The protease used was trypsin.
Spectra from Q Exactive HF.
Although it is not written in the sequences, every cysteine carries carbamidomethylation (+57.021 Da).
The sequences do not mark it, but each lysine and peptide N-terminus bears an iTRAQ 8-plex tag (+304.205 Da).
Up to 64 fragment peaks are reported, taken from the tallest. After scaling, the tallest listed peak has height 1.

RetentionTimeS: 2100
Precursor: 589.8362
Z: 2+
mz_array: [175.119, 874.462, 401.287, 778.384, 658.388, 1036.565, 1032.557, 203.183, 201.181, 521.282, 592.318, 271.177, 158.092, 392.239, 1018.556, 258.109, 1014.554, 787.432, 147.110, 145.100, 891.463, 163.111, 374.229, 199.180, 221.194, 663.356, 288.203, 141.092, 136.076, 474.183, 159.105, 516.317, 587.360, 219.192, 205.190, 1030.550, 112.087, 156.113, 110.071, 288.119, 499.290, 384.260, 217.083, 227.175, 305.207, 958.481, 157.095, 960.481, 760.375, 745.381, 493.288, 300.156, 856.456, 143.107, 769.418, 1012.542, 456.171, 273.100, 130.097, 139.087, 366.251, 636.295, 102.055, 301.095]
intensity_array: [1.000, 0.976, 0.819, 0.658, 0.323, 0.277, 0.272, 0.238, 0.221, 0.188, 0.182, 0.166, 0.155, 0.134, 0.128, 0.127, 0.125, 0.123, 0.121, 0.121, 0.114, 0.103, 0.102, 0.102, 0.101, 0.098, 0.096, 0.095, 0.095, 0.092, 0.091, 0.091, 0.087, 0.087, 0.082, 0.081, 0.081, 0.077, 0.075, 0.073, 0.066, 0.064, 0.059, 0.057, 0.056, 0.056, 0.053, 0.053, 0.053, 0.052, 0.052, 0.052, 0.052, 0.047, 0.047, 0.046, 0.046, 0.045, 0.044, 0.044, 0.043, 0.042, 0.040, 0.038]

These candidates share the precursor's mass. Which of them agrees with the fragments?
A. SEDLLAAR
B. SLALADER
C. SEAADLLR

Select C (SEAADLLR).

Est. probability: 99%
Fragment matches:
- 102.055: E immonium
- 112.087: R-NH3 immonium
- 158.092: y1-NH3+
- 175.119: y1+
- 199.180: int. LL-CO
- 227.175: int. LL
- 258.109: int. AAD
- 271.177: y2-NH3+
- 288.203: y2+
- 300.156: int. ADL
- 384.260: y3-NH3+
- 392.239: b1+
- 401.287: y3+
- 493.288: a2+
- 499.290: y4-NH3+
- 516.317: y4+
- 521.282: b2+
- 587.360: y5+
- 592.318: b3+
- 658.388: y6+
- 663.356: b4+
- 760.375: b5-H2O+
- 769.418: y7-H2O+
- 778.384: b5+
- 787.432: y7+
- 891.463: b6+